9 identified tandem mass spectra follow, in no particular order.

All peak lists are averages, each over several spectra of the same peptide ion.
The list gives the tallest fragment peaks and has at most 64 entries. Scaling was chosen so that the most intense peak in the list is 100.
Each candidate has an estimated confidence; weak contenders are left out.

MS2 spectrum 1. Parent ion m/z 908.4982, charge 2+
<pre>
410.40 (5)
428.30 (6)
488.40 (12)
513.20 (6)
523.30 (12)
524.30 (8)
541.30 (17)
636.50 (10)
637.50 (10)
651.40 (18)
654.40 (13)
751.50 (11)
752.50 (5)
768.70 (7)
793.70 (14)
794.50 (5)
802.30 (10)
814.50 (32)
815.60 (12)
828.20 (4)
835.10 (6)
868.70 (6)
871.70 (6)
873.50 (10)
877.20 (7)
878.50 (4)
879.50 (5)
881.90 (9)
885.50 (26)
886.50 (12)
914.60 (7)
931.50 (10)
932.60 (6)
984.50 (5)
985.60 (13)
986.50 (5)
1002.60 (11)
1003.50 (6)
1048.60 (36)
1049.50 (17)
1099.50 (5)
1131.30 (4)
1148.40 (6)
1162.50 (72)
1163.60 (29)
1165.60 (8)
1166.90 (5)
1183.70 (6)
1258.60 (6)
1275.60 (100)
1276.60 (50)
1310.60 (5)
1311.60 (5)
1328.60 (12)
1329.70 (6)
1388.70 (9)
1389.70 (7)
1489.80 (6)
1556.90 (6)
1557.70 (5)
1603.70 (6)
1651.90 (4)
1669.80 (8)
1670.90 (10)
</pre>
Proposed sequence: VINTLLNYAYYDIIK (0.99)
Molecular formula: C87H134N18O24
Calculated monoisotopic mass: 1814.9818 Da
Protein's organism: Schizosaccharomyces pombe
Stretches of unproven order: V1-I2, D12-I13
Annotated peaks: 488.40: y4, 651.40: y5, 814.50: y6, 885.50: y7, 1048.60: y8, 1162.50: y9, 1275.60: y10, 1388.70: y11, 1489.80: y12, 1603.70: y13, 802.30: y13^2+, 428.30: b4, 541.30: b5, 654.40: b6, 931.50: b8, 1002.60: b9, 1165.60: b10, 1328.60: b11, 1556.90: b13, 1669.80: b14, 1258.60: y10-NH3, 523.30: b5-H2O, 636.50: b6-H2O, 637.50: b6-NH3, 751.50: b7-NH3, 914.60: b8-NH3, 984.50: b9-H2O, 985.60: b9-NH3, 1310.60: b11-H2O, 1311.60: b11-NH3, 1651.90: b14-H2O, 752.50: b7-NH3 iso1, 815.60: y6 iso1, 886.50: y7 iso1, 932.60: b8 iso1, 986.50: b9-NH3 iso1, 1003.50: b9 iso1, 1049.50: y8 iso1, 1163.60: y9 iso1, 1276.60: y10 iso1, 1329.70: b11 iso1, 1389.70: y11 iso1, 1670.90: b14 iso1

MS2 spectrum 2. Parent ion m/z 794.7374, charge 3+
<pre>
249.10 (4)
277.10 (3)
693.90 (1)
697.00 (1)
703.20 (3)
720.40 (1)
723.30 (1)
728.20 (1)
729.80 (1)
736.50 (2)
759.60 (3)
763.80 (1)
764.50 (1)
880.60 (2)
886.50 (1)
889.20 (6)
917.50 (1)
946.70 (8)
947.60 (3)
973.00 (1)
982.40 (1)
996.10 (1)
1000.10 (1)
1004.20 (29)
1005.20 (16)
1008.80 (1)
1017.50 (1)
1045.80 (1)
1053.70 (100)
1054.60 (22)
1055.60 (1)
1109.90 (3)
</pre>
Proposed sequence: YLVDDNLTFISSQFVHDLAGK (0.90)
Molecular formula: C109H164N26O34
Calculated monoisotopic mass: 2381.1903 Da
Protein's organism: Schizosaccharomyces pombe
Stretches of unproven order: Y1-L2, N6-K21
Annotated peaks: 889.20: y16^2+, 946.70: y17^2+, 1004.20: y18^2+, 1053.70: y19^2+, 277.10: b2, 703.20: b6-NH3, 249.10: a2

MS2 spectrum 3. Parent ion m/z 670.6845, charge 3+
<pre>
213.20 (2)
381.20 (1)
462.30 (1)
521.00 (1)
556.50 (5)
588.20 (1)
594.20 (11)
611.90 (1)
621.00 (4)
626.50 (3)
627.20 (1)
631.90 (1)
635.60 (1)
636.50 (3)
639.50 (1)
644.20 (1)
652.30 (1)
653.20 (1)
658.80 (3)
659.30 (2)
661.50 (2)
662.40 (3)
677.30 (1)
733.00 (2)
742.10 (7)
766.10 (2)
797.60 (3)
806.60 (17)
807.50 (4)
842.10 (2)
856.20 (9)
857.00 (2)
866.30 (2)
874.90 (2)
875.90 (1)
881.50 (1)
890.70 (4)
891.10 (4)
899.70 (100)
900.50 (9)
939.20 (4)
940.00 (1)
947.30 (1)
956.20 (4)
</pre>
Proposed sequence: VLSVEEIEAHLQSIAEKD (0.99)
Molecular formula: C87H144N22O32
Calculated monoisotopic mass: 2009.0317 Da
Protein's organism: Schizosaccharomyces pombe
Stretches of unproven order: E6-I7, A9-Q12, S13-K17
Annotated peaks: 662.40: y6, 556.50: y10^2+, 621.00: y11^2+, 742.10: y13^2+, 806.60: y14^2+, 856.20: y15^2+, 899.70: y16^2+, 956.20: y17^2+, 939.20: b17^2+, 626.50: b17^3+, 797.60: y14-H2O^2+, 890.70: y16-H2O^2+, 594.20: y16-H2O^3+

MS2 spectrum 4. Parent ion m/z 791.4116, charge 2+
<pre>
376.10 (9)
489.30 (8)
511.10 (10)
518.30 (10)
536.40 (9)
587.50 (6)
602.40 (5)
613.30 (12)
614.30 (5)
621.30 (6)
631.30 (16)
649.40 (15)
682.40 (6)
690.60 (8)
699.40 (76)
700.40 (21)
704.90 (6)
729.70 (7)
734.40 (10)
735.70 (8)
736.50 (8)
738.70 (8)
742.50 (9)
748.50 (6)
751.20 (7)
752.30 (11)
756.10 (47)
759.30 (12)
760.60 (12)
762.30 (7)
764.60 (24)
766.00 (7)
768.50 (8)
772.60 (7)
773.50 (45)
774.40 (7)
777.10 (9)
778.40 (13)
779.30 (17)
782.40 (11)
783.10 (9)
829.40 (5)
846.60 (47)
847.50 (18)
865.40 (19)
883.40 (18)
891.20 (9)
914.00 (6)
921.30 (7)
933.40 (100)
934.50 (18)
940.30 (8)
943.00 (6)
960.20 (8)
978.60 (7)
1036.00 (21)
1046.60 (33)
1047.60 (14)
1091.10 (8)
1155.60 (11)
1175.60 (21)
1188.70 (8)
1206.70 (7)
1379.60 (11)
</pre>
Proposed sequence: TTGFEISFPLLNDK (0.99)
Molecular formula: C73H112N16O23
Calculated monoisotopic mass: 1580.8086 Da
Protein's organism: Schizosaccharomyces pombe
Stretches of unproven order: G3-F4, N12-K14
Annotated peaks: 376.10: y3, 489.30: y4, 602.40: y5, 699.40: y6, 846.60: y7, 933.40: y8, 1046.60: y9, 1175.60: y10, 1379.60: y12, 690.60: y12^2+, 536.40: b5, 649.40: b6, 883.40: b8, 1206.70: b11, 682.40: y6-NH3, 829.40: y7-NH3, 518.30: b5-H2O, 631.30: b6-H2O, 865.40: b8-H2O, 1188.70: b11-H2O, 621.30: a6, 782.40: precursor-H2O^2+, 700.40: y6 iso1, 847.50: y7 iso1, 934.50: y8 iso1, 1047.60: y9 iso1

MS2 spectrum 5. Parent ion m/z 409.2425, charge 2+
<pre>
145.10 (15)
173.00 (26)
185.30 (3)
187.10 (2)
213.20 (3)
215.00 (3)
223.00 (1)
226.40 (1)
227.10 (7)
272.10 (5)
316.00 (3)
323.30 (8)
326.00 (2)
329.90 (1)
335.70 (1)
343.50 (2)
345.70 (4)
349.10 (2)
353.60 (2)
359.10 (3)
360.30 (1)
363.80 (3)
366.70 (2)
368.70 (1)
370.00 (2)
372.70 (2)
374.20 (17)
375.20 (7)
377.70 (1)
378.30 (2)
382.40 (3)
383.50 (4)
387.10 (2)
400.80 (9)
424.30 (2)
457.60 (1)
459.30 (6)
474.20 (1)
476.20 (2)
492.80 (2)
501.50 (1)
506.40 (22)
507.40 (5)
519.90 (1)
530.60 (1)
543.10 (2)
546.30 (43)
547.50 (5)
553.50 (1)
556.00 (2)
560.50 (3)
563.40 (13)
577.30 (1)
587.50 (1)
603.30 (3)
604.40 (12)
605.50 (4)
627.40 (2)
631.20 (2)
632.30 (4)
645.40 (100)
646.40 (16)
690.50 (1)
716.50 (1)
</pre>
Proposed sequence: TAVSVNVK (0.99)
Molecular formula: C35H64N10O12
Calculated monoisotopic mass: 816.4705 Da
Protein's organism: Schizosaccharomyces pombe
Stretches of unproven order: T1-A2, V5-K8
Annotated peaks: 459.30: y4, 546.30: y5, 645.40: y6, 323.30: y6^2+, 173.00: b2, 272.10: b3, 359.10: b4, 627.40: y6-H2O, 145.10: a2, 646.40: y6 iso1

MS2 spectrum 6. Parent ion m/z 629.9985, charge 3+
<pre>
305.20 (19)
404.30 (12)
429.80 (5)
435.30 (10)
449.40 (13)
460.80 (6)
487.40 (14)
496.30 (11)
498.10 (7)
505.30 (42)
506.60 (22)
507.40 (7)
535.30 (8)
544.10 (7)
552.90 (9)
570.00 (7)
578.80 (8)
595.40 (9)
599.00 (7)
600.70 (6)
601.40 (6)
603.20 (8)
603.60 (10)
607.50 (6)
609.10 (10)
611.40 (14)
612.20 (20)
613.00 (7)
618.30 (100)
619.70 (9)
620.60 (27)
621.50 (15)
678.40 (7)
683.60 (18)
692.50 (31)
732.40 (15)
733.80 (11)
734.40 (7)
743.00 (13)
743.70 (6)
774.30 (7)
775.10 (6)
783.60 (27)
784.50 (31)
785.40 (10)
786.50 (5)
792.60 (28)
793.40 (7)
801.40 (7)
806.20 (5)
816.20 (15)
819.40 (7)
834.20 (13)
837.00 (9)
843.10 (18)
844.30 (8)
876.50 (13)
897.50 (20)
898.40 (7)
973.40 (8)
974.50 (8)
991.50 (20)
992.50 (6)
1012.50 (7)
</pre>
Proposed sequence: YLHAEGLIDGSNITVTGK (0.99)
Molecular formula: C83H134N22O28
Calculated monoisotopic mass: 1886.9738 Da
Protein's organism: Schizosaccharomyces pombe
Stretches of unproven order: Y1-L7, G17-K18
Annotated peaks: 305.20: y3, 404.30: y4, 505.30: y5, 618.30: y6, 732.40: y7, 819.40: y8, 876.50: y9, 991.50: y10, 496.30: y10^2+, 552.90: y11^2+, 784.50: b7, 897.50: b8, 449.40: b8^2+, 1012.50: b9, 535.30: b10^2+, 578.80: b11^2+, 692.50: b13^2+, 743.00: b14^2+, 792.60: b15^2+, 843.10: b16^2+, 601.40: y6-NH3, 801.40: y8-H2O, 429.80: y9-H2O^2+, 683.60: b13-H2O^2+, 783.60: b15-H2O^2+, 487.40: y10-H2O^2+ or y5-H2O, 785.40: b7 iso1, 898.40: b8 iso1, 992.50: y10 iso1

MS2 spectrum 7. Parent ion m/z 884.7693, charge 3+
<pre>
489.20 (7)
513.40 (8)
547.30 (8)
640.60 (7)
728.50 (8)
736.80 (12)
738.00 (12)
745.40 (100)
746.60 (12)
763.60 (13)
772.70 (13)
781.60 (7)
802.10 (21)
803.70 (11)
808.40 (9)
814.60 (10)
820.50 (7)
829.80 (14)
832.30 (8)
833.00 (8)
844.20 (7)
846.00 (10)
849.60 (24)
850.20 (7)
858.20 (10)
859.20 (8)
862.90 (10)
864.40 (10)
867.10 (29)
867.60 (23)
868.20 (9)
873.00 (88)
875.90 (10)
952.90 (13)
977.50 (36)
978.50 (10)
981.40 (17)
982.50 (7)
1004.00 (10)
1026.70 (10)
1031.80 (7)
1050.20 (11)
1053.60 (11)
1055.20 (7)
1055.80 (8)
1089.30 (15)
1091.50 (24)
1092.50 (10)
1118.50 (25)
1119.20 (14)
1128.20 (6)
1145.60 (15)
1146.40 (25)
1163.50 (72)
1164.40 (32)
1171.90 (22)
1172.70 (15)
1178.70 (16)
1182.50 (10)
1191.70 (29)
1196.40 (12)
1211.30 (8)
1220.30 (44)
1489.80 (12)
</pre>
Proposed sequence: VM(ox)NGSGANDTSLPLTSNPAYVALTSR (0.90)
Molecular formula: C111H182N32O41S
Calculated monoisotopic mass: 2651.2861 Da
Protein's organism: Schizosaccharomyces pombe
Stretches of unproven order: V1-G4, S5-S11, P13-L14, P18-Y20, L23-T24, S25-R26
Annotated peaks: 547.30: y5, 977.50: y9, 489.20: y9^2+, 1091.50: y10, 1178.70: y11, 640.60: y12^2+, 1489.80: y14, 745.40: y14^2+, 802.10: y15^2+, 1118.50: y22^2+, 1050.20: b11, 1163.50: b12, 738.00: b15^2+, 781.60: b16^2+, 1004.00: b20^2+, 1053.60: b21^2+, 1089.30: b22^2+, 1196.40: b24^2+, 844.20: b9-H2O, 1145.60: b23^2+ or b12-H2O, 1146.40: b12-NH3 or y23^2+, 978.50: y9 iso1, 1092.50: y10 iso1, 1164.40: b12 iso1

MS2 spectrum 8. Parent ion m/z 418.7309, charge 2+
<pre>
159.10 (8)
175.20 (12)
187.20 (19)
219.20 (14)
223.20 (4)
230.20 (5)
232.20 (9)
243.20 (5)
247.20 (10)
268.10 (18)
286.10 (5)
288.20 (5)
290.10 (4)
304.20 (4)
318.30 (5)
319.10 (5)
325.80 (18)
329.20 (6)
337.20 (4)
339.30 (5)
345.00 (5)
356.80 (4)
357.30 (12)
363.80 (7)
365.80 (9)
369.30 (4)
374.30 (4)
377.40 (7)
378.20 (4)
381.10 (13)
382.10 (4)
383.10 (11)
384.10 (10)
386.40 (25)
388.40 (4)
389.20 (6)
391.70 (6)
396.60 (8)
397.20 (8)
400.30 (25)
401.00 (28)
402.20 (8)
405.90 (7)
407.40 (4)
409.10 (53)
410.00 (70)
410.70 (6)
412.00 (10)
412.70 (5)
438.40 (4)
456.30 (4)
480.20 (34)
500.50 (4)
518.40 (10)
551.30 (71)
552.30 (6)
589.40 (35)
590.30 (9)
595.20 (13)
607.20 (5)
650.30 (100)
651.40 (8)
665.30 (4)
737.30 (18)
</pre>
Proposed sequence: VSVAVM(ox)SK (0.99)
Molecular formula: C35H65N9O12S
Calculated monoisotopic mass: 835.4473 Da
Protein's organism: Schizosaccharomyces pombe
Stretches of unproven order: M6-K8
Annotated peaks: 381.10: y3, 480.20: y4, 551.30: y5, 650.30: y6, 325.80: y6^2+, 737.30: y7, 187.20: b2, 286.10: b3, 357.30: b4, 456.30: b5, 268.10: b3-H2O, 159.10: a2, 329.20: a4, 410.00: precursor-H2O^2+, 382.10: y3 iso1, 552.30: y5 iso1, 651.40: y6 iso1

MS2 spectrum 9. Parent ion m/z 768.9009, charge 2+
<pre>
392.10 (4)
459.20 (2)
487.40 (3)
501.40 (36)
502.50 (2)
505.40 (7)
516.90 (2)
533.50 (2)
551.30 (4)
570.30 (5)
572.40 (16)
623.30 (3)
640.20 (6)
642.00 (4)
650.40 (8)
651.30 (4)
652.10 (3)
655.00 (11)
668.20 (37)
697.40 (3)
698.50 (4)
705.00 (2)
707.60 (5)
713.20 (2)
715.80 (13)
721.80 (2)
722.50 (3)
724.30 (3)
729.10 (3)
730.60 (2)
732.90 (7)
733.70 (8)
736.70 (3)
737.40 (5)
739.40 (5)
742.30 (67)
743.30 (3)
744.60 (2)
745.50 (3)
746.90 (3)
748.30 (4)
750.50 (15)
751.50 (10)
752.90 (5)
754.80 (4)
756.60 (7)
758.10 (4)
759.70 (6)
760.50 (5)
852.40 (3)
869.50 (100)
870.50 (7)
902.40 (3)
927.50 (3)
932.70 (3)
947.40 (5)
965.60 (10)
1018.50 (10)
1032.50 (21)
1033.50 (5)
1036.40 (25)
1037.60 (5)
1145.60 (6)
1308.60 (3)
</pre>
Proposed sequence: VEYLYPSIAPEQK (0.99)
Molecular formula: C72H109N15O22
Calculated monoisotopic mass: 1535.7872 Da
Protein's organism: Schizosaccharomyces pombe
Stretches of unproven order: V1-E2, P6-I8, P10-K13
Annotated peaks: 501.40: y4, 572.40: y5, 869.50: y8, 1032.50: y9, 1145.60: y10, 1308.60: y11, 655.00: y11^2+, 392.10: b3, 505.40: b4, 668.20: b5, 965.60: b8, 1036.40: b9, 487.40: b4-H2O, 650.40: b5-H2O, 1018.50: b9-H2O, 502.50: y4 iso1, 651.30: b5-H2O iso1, 870.50: y8 iso1, 1033.50: y9 iso1, 1037.60: b9 iso1

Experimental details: The sample was obtained from Schizosaccharomyces pombe. Fragmentation was carried out by CID. MS2 resolution: low (0.5 m/z tolerance).